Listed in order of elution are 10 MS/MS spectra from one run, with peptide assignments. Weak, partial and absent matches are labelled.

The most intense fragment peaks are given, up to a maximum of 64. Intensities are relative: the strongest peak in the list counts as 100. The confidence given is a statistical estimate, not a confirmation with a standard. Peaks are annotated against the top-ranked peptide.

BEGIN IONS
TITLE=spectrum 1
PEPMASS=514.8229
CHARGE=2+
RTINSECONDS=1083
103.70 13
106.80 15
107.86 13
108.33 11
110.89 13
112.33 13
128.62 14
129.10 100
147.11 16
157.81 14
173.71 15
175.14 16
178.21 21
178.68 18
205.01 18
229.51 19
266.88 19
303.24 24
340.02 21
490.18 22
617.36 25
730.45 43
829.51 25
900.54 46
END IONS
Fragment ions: 129.10 y1-H2O, 147.11 y1, 303.24 y2, 617.36 y5, 730.45 y6, 829.51 y7, 900.54 y8
Putative IDs:
* KAVIDAQK(me2)K 0.80
* KAVIDAQKK(me2) 0.10
These differ only in where the modification sits.

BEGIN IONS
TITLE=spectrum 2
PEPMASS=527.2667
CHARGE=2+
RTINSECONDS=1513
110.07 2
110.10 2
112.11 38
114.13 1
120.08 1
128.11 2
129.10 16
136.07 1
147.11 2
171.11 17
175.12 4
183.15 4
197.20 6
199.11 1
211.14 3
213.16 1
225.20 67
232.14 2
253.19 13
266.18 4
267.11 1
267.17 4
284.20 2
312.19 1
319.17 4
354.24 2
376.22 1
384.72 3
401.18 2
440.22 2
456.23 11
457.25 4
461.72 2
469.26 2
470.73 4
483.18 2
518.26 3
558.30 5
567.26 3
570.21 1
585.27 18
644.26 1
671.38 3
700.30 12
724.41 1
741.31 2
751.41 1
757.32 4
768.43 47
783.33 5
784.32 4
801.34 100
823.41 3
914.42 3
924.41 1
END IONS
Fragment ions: 110.07 imm(H), 112.11 a1, 175.12 y1, 225.20 a2, 232.14 y2, 253.19 b2, 267.11 internal-EH, 319.17 y3, 354.24 b3, 401.18 y7^2, 456.23 y4, 469.26 b4, 483.18 internal-TDEH, 518.26 precursor-H2O^2, 567.26 y5-H2O, 585.27 y5, 700.30 y6, 783.33 y7-H2O, 784.32 y7-NH3, 801.34 y7, 914.42 y8
Putative IDs:
* (+26)-IITDEHSGR 0.75

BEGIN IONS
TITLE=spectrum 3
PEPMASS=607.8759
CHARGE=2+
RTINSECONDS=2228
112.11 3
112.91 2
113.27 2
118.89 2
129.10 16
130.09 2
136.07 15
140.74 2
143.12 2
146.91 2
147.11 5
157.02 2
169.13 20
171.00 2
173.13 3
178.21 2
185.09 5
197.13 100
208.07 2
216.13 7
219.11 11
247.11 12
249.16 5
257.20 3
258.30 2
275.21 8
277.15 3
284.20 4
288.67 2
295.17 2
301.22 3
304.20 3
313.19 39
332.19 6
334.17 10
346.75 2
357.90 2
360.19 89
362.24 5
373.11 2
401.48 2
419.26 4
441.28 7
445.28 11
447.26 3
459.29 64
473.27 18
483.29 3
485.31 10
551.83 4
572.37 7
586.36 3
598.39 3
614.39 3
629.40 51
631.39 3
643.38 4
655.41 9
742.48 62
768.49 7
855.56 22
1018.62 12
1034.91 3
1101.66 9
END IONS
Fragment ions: 112.11 a1, 129.10 y1-H2O, 130.09 y1-NH3, 136.07 imm(Y), 147.11 y1, 169.13 a2, 185.09 internal-PS, 197.13 b2, 216.13 internal-SK, 249.16 internal-YI-CO, 257.20 y2-H2O, 275.21 y2, 277.15 internal-YI, 284.20 internal-ILG, 295.17 internal-PSK-H2O, 313.19 internal-PSK, 332.19 a3, 334.17 internal-GYI, 360.19 b3, 362.24 y3, 441.28 y4-H2O, 445.28 a4, 447.26 internal-GYIL, 459.29 y4, 473.27 b4, 572.37 y5, 586.36 b5, 629.40 y6, 643.38 b6, 742.48 y7, 855.56 y8, 1018.62 y9
Putative IDs:
* (+26)-IGYILGLPSKK 0.80

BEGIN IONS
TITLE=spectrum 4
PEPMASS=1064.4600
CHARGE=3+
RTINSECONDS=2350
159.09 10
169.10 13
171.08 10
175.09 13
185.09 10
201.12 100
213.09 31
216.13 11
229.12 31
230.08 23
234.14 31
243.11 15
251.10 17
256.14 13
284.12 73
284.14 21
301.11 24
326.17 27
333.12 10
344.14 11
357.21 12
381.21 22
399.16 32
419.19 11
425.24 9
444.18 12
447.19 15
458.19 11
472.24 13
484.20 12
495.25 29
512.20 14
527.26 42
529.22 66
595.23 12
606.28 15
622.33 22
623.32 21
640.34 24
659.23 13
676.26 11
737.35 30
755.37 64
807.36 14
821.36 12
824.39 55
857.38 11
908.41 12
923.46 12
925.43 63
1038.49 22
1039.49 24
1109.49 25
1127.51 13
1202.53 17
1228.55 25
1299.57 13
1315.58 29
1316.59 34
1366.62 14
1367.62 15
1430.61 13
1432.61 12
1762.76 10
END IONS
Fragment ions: 159.09 imm(W), 169.10 internal-PA, 185.09 internal-DP-CO, 201.12 a2, 213.09 internal-DP, 216.13 y2-H2O, 229.12 b2, 230.08 internal-DN, 234.14 y2, 243.11 internal-NQ, 251.10 internal-YS, 256.14 internal-PW-CO, 284.12 internal-DPA, 284.14 internal-PW, 301.11 internal-DNA, 326.17 internal-IDP, 333.12 internal-NAM(ox), 344.14 b3, 357.21 internal-DKI, 381.21 y3, 399.16 internal-PWD, 444.18 internal-SNQN, 447.19 internal-PADY, 458.19 b4, 472.24 internal-DKID, 495.25 y4, 512.20 b5-NH3, 527.26 internal-PWDK, 529.22 b5, 606.28 y5-NH3, 640.34 internal-PWDKI, 659.23 b6-NH3, 676.26 b6, 737.35 y6, 755.37 internal-PWDKID, 807.36 y7-NH3, 824.39 y7, 857.38 b15^2, 908.41 y8-NH3, 925.43 y8, 1109.49 y9-H2O, 1127.51 y9, 1228.55 y10, 1315.58 b11, 1316.59 b11 isotope, 1366.62 b12-CH4SO, 1367.62 b12-CH4SO isotope, 1430.61 b12
Putative IDs:
* DIDNAM(ox)PWDKIDPADYSTW(ox)TSNQNFSK 0.90

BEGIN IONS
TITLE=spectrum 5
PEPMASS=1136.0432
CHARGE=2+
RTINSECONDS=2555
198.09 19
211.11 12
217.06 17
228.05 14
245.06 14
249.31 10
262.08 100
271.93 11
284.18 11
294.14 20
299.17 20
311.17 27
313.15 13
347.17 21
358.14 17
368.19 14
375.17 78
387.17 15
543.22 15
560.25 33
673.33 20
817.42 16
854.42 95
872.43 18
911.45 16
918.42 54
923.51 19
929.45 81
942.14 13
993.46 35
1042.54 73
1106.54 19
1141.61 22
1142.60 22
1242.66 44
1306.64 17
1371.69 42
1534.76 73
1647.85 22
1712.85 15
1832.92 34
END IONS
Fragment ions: 198.09 b2-CH4SO, 245.06 b2-NH3, 262.08 b2, 299.17 internal-IGQ, 311.17 b3-CH4SO, 347.17 a3, 358.14 b3-NH3, 368.19 b4-CH4SO, 375.17 b3, 543.22 b5-NH3, 560.25 b5, 673.33 b6, 911.45 y16-H2O^2, 993.46 y9, 1106.54 y10, 1306.64 y12
Putative IDs:
* M(ox)NIGQIYETVLGWAGM(diox)NLGR 0.25
* M(ox)NIGQIYETVLGW(diox)AGMNLGR 0.15
These differ only in where the modification sits.

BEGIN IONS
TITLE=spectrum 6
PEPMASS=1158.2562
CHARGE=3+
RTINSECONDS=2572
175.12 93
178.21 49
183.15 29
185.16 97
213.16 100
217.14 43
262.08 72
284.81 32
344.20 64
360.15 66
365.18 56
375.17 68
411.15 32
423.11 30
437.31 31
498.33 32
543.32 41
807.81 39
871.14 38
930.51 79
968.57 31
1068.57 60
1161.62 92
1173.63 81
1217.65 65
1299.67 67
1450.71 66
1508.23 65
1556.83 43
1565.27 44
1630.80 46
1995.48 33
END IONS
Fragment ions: 175.12 y1, 185.16 a2, 213.16 b2, 344.20 b3, 360.15 internal-MID, 375.17 internal-PGYG, 930.51 y17^2, 1068.57 y19^2, 1217.65 y12, 1450.71 y26^2, 1508.23 y27^2, 1556.83 y15
Putative IDs:
* VIMIDSTDFEGKFEFRPLEPGYGLTVGNALR as its M+1 isotope 0.90

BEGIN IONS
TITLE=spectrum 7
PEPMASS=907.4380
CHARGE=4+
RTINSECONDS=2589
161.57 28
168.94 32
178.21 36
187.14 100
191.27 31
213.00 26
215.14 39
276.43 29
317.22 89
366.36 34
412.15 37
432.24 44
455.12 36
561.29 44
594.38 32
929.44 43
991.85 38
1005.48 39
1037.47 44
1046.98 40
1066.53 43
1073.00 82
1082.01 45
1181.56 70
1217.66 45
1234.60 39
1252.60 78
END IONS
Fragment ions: 187.14 a2, 215.14 b2, 317.22 y3, 432.24 y4, 561.29 y5, 929.44 b17^2, 1037.47 b19-H2O^2, 1066.53 y10, 1073.00 b20-H2O^2, 1082.01 b20^2, 1181.56 y11, 1234.60 y12-H2O, 1252.60 y12
Putative IDs:
* TLEDFKPEM(ox)VAGHSLGEFSALVAN(deam)GTLSFEDGLK 0.90

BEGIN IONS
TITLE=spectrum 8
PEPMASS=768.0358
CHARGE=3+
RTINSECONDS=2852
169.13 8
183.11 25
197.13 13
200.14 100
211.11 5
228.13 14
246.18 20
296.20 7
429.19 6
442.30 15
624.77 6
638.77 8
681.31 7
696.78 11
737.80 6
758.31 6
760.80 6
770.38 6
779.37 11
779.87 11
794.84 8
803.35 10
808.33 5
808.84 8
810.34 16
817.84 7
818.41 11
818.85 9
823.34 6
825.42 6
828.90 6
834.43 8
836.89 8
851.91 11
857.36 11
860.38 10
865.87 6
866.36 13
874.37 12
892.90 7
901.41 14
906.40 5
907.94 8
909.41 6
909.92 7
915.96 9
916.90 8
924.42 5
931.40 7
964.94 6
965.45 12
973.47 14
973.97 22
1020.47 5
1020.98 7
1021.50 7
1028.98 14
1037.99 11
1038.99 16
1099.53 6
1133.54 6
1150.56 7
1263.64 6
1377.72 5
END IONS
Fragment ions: 200.14 a2, 211.11 b2-NH3, 228.13 b2, 246.18 y2, 296.20 internal-PVV, 429.19 internal-WNQ, 442.30 y4, 825.42 y13-H2O^2, 834.43 y13^2, 915.96 y14^2, 973.47 y15^2, 973.97 y15^2 isotope, 1028.98 y16-H2O^2, 1037.99 y16^2, 1133.54 y9-NH3, 1150.56 y9, 1263.64 y10
Putative IDs:
* NLEDYYQILEWNQLPVVK, carrying a calcium ion in place of two protons (+37.947 Da) at an undetermined site 0.40

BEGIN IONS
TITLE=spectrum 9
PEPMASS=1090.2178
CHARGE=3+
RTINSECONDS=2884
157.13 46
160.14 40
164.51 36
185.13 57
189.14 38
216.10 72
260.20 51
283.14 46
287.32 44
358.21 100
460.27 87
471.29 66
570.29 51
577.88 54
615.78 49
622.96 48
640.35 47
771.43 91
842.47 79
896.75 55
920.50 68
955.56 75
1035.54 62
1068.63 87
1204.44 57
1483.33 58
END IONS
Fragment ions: 157.13 a2, 185.13 b2, 216.10 internal-SAG, 260.20 y2, 358.21 internal-PFI, 460.27 y4, 471.29 internal-PFIL, 842.47 b8, 920.50 y8, 955.56 b9, 1035.54 y9, 1068.63 b10
Putative IDs:
* ALN(deam)GKPFILISSAGTVNTADFDDFEAIAELK 0.85

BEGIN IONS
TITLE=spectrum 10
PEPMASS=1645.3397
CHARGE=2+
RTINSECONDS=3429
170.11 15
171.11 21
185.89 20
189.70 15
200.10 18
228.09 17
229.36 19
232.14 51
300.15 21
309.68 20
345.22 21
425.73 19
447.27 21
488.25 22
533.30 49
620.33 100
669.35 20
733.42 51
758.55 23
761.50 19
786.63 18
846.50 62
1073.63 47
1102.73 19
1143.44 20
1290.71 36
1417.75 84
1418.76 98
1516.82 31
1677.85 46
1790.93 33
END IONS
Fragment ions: 171.11 b2, 200.10 internal-AQ, 232.14 y2, 300.15 internal-DAL, 345.22 y3, 488.25 internal-LIM(ox)N, 533.30 y5, 620.33 y6, 669.35 b7, 733.42 y7, 846.50 y8, 1073.63 y10, 1417.75 y14, 1418.76 y14 isotope, 1516.82 y15
Putative IDs:
* GIAQDALIM(ox)NIDDLLC(cam)VGATDNILLSSTIGR as its M+1 isotope 0.90

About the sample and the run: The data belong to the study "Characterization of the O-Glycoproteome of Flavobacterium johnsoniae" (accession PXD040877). Sample species: Flavobacterium johnsoniae UW101. Sample details: strain: UW101; material: soluble fraction; extract: SDS-PAGE gel bands, trypsin digest. The peptides result from digestion with trypsin. What were the spectra measured on? Orbitrap Fusion Lumos.